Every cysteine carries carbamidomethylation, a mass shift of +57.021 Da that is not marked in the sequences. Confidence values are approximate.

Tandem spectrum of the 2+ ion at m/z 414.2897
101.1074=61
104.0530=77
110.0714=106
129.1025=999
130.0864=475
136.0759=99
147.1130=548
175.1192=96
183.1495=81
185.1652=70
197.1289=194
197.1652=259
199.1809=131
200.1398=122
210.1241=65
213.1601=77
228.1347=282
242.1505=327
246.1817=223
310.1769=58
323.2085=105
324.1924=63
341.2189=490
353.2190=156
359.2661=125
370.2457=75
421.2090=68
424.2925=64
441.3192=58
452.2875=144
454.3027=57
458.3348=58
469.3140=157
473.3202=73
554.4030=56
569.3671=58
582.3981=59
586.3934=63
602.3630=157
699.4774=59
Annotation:
147.1130 → y1
246.1817 → y2
359.2661 → y3
458.3348 → y4
586.3934 → y5
699.4774 → y6
370.2457 → b3
469.3140 → b4
582.3981 → b5
129.1025 → y1-H2O
130.0864 → y1-NH3
569.3671 → y5-NH3
353.2190 → b3-NH3
452.2875 → b4-NH3
101.1074 → a1
441.3192 → a4
554.4030 → a5
341.2189 → internal-IQV
454.3027 → internal-IQVI
Top hit: KIQVIVK
Est. probability: 0.99
Elemental formula: C39H74N10O9
Backbone bonds with an ion: 6 of 6
From protein: 4-hydroxy-3-methylbut-2-enyl diphosphate reductase (ispH, Q8RI52)
Residues: 435-441
Protein's organism: Fusobacterium nucleatum
Measured neutral mass: 826.565 Da

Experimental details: Sample organism: Fusobacterium nucleatum subsp. nucleatum ATCC 23726. The protein sample was treated with trypsin for digestion. Acquisition details: instrument Orbitrap Fusion, fragmentation HCD.